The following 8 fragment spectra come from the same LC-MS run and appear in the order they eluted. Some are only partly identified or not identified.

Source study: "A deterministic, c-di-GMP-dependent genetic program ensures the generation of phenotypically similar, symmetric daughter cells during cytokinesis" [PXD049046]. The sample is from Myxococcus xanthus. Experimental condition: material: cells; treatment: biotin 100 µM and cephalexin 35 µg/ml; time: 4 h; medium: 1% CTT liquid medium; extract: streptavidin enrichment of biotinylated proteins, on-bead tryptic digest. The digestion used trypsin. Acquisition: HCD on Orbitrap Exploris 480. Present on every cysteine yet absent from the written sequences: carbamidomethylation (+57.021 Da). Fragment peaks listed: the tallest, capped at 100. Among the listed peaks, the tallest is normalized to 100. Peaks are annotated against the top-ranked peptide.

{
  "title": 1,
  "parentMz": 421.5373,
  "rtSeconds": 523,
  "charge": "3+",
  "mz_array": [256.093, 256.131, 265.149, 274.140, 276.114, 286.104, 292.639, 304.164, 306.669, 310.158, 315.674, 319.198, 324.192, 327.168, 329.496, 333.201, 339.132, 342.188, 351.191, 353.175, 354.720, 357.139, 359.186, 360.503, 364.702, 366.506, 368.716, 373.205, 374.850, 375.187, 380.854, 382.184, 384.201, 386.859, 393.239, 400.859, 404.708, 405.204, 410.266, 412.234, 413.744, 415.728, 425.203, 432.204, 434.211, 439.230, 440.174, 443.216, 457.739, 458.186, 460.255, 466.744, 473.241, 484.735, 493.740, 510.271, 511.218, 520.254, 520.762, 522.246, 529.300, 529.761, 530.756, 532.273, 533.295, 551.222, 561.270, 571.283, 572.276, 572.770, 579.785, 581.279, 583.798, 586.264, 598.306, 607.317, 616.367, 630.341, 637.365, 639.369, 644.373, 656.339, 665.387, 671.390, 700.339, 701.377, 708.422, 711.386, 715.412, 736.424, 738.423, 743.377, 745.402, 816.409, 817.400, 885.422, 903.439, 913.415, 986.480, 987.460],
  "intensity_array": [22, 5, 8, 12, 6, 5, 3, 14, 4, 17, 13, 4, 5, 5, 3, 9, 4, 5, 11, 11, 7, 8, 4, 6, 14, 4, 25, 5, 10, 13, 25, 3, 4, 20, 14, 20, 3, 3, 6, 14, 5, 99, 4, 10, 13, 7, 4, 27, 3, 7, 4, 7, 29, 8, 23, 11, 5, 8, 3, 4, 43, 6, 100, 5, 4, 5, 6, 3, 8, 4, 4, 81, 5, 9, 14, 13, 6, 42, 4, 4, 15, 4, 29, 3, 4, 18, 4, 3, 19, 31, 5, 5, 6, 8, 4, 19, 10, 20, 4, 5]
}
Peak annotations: y2 304.164 | y6^2 359.186 | y7^2 415.728 | y8^2 473.241 | y9^2 530.756 | y10^2 581.279 | y6-17 700.339 | y9-17^2 522.246 | y10-18^2 572.276 | y10-17^2 572.770
Top hit: TTDDLRGEAER
Posterior probability: 0.99

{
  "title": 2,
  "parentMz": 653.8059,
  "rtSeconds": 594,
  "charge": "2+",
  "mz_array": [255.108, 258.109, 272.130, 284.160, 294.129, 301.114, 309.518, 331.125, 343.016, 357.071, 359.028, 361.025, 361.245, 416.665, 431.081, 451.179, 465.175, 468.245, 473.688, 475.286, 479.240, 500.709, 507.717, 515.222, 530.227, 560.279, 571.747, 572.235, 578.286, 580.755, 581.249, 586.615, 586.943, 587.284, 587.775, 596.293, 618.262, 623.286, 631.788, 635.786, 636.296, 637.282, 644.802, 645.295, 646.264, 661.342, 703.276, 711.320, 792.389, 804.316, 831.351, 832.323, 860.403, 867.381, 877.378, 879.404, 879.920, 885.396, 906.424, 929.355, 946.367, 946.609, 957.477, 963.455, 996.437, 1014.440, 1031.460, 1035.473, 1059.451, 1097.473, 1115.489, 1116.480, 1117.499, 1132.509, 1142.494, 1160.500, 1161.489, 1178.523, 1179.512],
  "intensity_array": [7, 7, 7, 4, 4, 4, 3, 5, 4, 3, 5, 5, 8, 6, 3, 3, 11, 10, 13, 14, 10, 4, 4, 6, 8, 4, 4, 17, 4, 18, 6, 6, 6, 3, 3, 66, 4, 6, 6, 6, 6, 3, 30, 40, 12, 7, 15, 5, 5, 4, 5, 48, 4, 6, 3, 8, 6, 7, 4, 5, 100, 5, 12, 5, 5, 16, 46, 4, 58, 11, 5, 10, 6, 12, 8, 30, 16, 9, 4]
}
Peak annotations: y3 361.245 | y4 475.286 | y6 661.342 | y7 792.389 | y8 906.424 | y9 1035.473 | y10^2 596.293 | b2 272.130 | b4 515.222 | b5 646.264 | b6 703.276 | b7 832.323 | b7^2 416.665 | b8 946.367 | b8^2 473.688 | b9 1059.451 | b9^2 530.227 | b10 1160.500 | b10^2 580.755 | y10-18^2 587.284 | y10-17^2 587.775 | b2-17 255.108 | b8-17 929.355 | b8-17^2 465.175 | b10-18 1142.494 | b10-18^2 571.747 | b10-17^2 572.235 | a5 618.262 | a9 1031.460 | a10 1132.509 | precursor-18^2 644.802 | precursor-17^2 645.295 | int(GEN) 301.114
Top hit: DRENMGENITK
Posterior probability: 0.99

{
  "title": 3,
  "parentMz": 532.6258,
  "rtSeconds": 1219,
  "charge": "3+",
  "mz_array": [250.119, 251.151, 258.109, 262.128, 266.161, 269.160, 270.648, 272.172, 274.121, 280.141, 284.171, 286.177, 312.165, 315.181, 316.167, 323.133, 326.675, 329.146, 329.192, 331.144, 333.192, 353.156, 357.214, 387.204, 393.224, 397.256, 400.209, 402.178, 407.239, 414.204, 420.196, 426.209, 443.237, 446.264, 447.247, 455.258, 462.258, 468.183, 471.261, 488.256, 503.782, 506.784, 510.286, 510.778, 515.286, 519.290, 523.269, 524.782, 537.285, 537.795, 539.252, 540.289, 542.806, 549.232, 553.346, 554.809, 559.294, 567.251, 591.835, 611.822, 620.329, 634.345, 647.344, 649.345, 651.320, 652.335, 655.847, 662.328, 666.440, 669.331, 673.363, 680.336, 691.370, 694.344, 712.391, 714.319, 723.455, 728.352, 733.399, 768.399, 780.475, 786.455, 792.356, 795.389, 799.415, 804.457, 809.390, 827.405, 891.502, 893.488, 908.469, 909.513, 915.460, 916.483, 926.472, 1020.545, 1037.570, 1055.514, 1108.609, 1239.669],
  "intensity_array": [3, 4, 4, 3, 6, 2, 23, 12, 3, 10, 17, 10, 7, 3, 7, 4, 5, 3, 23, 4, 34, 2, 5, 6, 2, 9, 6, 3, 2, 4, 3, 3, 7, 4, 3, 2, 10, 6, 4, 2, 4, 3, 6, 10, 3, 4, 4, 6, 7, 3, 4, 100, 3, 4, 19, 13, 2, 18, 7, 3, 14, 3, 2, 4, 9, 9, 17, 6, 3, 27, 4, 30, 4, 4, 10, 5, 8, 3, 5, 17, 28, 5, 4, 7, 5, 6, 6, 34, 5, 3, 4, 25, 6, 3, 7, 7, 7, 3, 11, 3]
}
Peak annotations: y2 284.171 | y3 397.256 | y5 553.346 | y6 666.440 | y7 723.455 | y8 780.475 | y9 909.513 | y9^2 455.258 | y10 1037.570 | y10^2 519.290 | y11 1108.609 | y11^2 554.809 | y12 1239.669 | y12^2 620.329 | y13^2 655.847 | y14^2 712.391 | b3 286.177 | b4 357.214 | b5 488.256 | b6 559.294 | y2-18 266.161 | y9-18 891.502 | y9-18^2 446.264 | y10-17 1020.545 | y10-18^2 510.286 | y10-17^2 510.778 | y12-17^2 611.822 | y13-17^2 647.344 | b7-18 669.331 | int(AMA) 274.121 | int(IAM) 316.167 | int(AQE) 329.146 | int(MAQ) 331.144 | int(AIAM) 387.204 | int(AMAQ) 402.178 | int(GVIH) 407.239
Top hit: TAIAMAQEGGIGVIHK
Posterior probability: 0.99
Further peaks fit a co-eluting peptide: GGHTDVLFVEPNPGR, charge 3, m/z 532.27; its peaks: y3 329.192 | b4 353.156 | y4 443.237 | b5 468.183 | y5 540.289 | b6 567.251 | b7 680.336 | y7 768.399 | b8 827.405 | b9 926.472 | b10 1055.514

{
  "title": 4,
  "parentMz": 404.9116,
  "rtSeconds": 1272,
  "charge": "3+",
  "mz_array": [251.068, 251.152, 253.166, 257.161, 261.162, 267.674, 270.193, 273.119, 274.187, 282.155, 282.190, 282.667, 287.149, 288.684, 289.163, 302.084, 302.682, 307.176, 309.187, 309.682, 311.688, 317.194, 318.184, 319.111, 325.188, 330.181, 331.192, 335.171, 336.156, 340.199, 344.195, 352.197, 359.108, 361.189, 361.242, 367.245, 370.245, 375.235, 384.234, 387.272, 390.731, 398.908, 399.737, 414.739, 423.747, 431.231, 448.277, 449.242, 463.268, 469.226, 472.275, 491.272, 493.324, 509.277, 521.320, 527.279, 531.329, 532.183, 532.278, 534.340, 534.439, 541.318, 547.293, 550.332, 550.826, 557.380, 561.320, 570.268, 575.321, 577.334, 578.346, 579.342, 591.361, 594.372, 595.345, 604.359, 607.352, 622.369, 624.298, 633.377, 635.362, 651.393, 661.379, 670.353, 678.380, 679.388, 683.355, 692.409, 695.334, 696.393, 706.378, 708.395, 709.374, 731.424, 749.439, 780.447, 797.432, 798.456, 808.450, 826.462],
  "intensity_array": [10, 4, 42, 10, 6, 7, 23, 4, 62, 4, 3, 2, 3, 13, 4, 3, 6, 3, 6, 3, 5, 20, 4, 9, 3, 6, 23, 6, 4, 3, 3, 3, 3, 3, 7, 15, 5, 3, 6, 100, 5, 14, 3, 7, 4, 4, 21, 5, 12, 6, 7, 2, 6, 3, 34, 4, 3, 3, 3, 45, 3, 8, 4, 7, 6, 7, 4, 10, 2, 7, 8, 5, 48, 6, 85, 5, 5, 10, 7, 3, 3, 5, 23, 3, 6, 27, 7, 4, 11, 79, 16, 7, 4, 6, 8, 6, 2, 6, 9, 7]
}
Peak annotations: y2 274.187 | y3 387.272 | y4 534.340 | y4^2 267.674 | y5 591.361 | y6 692.409 | y8^2 423.747 | y9^2 472.275 | b2 270.193 | b3 367.245 | b5 521.320 | b5^2 261.162 | b6 622.369 | b6^2 311.688 | b7 679.388 | b7^2 340.199 | b8 826.462 | y2-17 257.161 | y3-17 370.245 | y7-18 731.424 | y8-18^2 414.739 | y9-18^2 463.268 | y10-18^2 541.318 | b2-17 253.166 | b6-18 604.359 | b6-18^2 302.682 | b7-18 661.379 | b7-18^2 331.192 | b8-18 808.450 | a5 493.324 | a6 594.372 | a7 651.393 | precursor-18^3 398.908 | int(GFI) 318.184
Top hit: LRPPGTGFIVR
Posterior probability: 0.99

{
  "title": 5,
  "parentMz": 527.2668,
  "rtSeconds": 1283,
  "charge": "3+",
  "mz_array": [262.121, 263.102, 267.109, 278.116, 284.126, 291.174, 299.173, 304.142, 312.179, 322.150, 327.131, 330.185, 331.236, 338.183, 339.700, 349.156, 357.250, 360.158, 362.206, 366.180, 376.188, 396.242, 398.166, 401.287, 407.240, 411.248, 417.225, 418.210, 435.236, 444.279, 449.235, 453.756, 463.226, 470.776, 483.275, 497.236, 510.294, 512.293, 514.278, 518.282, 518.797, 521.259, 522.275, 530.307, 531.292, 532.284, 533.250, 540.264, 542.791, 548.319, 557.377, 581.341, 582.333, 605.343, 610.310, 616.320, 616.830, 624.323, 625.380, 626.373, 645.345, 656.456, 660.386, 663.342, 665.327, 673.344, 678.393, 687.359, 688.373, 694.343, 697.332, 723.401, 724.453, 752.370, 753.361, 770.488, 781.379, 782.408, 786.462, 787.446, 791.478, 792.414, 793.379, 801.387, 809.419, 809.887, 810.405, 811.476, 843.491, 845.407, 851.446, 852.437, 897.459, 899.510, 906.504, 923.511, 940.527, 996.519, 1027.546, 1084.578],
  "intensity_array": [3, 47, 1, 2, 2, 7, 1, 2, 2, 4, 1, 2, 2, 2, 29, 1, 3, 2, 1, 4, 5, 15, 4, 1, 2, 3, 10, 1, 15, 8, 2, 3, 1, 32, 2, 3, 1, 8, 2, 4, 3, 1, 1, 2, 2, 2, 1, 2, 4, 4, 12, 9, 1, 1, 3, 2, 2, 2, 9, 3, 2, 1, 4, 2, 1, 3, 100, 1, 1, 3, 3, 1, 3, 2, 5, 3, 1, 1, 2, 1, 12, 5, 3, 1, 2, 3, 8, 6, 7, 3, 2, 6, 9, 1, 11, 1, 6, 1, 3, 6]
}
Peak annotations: y2 312.179 | y3 411.248 | y4 512.293 | y5 625.380 | y6 724.453 | y7 811.476 | y8 940.527 | y9 1027.546 | y9^2 514.278 | y10 1084.578 | y10^2 542.791 | y11^2 616.320 | y12^2 673.344 | y12^3 449.235 | b3 349.156 | y8-17 923.511 | b13-18^2 694.343 | precursor-18^3 521.259
Top hit: AYNFGSESVLTVHR
Posterior probability: 0.90
Further peaks fit a co-eluting peptide: FDIPHSLPK, charge 2, m/z 527.29; its peaks: b2 263.102 | y3 357.250 | b3 376.188 | y4 444.279 | y5 581.341 | y6 678.393 | b6 697.332 | y7 791.478 | y8 906.504

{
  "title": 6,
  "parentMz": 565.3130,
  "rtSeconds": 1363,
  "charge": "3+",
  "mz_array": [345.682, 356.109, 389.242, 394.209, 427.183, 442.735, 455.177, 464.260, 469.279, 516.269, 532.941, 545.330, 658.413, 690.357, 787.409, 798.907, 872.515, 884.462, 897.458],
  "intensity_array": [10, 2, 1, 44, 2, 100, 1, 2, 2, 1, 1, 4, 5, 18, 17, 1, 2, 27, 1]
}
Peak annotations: y4 469.279 | y8 897.458
Top hit: LATDVALIGHAYPPQK
Posterior probability: 0.60
Runners-up: none of these - 0.40
Further peaks fit a co-eluting peptide: VFPPPEAFAR, charge 2, m/z 565.80; its peaks: y4 464.260 | y6 690.357 | y7 787.409 | y8 884.462

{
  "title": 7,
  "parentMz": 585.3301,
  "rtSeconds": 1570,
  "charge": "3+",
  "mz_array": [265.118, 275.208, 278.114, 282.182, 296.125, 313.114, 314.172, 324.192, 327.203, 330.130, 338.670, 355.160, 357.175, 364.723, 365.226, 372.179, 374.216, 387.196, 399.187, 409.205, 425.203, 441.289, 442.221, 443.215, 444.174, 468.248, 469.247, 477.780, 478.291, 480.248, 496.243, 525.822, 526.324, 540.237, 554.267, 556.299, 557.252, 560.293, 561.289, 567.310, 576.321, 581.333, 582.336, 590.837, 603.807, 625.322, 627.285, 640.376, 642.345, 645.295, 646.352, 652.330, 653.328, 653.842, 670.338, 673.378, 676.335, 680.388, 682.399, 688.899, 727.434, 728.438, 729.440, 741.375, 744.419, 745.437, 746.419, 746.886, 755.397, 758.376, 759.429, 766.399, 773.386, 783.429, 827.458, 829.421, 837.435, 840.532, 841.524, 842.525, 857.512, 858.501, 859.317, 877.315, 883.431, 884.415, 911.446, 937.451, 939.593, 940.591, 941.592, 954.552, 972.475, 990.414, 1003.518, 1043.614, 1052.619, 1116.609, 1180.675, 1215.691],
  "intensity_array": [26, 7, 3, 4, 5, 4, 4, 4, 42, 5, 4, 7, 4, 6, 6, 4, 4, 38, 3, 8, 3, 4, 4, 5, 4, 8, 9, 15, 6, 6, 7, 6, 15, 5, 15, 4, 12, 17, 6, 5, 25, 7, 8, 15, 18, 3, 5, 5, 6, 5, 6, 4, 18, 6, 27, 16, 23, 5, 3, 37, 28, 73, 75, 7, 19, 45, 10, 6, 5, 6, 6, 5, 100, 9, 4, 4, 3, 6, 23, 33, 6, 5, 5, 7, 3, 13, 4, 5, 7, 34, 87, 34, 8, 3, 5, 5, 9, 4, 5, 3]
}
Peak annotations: y2 275.208 | y9 1043.614 | y10 1180.675 | y10^2 590.837 | y11^2 640.376 | y12^2 688.899 | y13^2 745.437 | b2 265.118 | y12-17^2 680.388 | b8-17 937.451 | b11-18^2 625.322
Top hit: TYLPVHDQLEALVKK
Posterior probability: 0.90
Further peaks fit a co-eluting peptide: QSPLALWQAR, charge 2, m/z 585.33; its peaks: y3 374.216 | y4 560.293 | y5 673.378 | y6 744.419 | y8 954.552

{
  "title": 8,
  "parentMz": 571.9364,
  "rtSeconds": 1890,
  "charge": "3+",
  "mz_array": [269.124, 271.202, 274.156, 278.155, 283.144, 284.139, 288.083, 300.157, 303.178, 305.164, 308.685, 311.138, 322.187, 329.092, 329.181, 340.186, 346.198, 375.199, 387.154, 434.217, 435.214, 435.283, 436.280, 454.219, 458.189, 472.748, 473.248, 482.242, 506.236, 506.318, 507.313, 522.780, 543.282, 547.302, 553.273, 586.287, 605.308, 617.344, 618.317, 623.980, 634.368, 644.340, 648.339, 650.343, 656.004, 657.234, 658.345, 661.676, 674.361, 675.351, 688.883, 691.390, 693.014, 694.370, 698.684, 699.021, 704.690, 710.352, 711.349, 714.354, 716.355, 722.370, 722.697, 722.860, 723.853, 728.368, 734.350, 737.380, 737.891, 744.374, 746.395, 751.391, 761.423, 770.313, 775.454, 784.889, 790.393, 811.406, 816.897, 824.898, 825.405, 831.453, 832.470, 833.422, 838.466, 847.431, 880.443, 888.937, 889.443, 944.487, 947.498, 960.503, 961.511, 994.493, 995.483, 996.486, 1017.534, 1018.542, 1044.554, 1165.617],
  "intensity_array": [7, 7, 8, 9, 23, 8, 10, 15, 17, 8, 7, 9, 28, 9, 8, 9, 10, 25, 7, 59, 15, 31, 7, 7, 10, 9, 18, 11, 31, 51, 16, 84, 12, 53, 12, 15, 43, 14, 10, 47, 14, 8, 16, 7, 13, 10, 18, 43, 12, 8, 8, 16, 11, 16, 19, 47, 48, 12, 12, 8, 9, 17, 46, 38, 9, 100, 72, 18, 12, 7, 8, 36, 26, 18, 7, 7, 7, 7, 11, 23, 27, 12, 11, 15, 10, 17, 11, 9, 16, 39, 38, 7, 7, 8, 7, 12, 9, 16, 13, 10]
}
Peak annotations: y3 375.199 | y4 506.236 | y5 605.308 | y6 734.350 | y7 847.431 | y8 944.487 | y8^2 472.748 | b2 311.138 | b5 657.234 | b6 770.313 | a2 283.144
Top hit: YFEGCLPIEVMAER
Posterior probability: 0.99
Further peaks fit a co-eluting peptide: KLGTGLFGGEGFIMQR, charge 3, m/z 570.97; its peaks: y2 303.178 | y3 434.217 | y4 547.302 | y5 694.370 | y6 751.391 | b11 1017.534